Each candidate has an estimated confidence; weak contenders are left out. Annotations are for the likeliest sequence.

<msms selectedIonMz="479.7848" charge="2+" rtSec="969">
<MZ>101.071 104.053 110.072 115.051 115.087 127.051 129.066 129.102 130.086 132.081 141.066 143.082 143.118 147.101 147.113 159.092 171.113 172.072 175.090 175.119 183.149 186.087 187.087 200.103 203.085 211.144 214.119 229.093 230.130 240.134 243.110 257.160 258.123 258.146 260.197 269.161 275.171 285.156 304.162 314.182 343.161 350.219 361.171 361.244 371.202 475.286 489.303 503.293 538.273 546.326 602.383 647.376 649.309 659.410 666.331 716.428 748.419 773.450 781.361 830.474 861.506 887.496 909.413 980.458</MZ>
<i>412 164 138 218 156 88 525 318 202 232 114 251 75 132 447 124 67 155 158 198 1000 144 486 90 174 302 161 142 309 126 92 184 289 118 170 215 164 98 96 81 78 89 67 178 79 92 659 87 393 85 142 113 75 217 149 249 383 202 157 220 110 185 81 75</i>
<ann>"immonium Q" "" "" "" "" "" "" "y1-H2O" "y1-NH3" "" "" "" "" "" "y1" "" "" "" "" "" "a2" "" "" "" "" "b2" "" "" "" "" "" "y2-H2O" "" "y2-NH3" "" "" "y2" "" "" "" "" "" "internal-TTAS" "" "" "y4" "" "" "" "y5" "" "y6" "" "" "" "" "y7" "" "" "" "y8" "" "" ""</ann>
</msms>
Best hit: PLTTASIQK - 99%
Modified residues: none | Monoisotopic mass: 957.5495 Da | Precursor mass error: +5.8 ppm | Share of listed intensity explained: 31% | Bonds covered: 7 of 8 | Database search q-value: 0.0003 | Taxon: Chlamydomonas reinhardtii

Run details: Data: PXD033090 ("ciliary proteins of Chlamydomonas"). The analysed material came from Chlamydomonas reinhardtii. Cilia isolated by pH shock deciliation and sucrose gradient; RIPA lysis, acetone precipitation, reduction/alkylation, trypsin digestion in SDC; nano-LC C18 (EASY-nLC1200) on Q Exactive HF-X, DDA top 20 HCD; label-free quantification. Experimental condition: strain: 21gr (CC-1690, mt+); genotype: wild type; material: cilia. Cleavage enzyme: trypsin. Peptides were fragmented with HCD.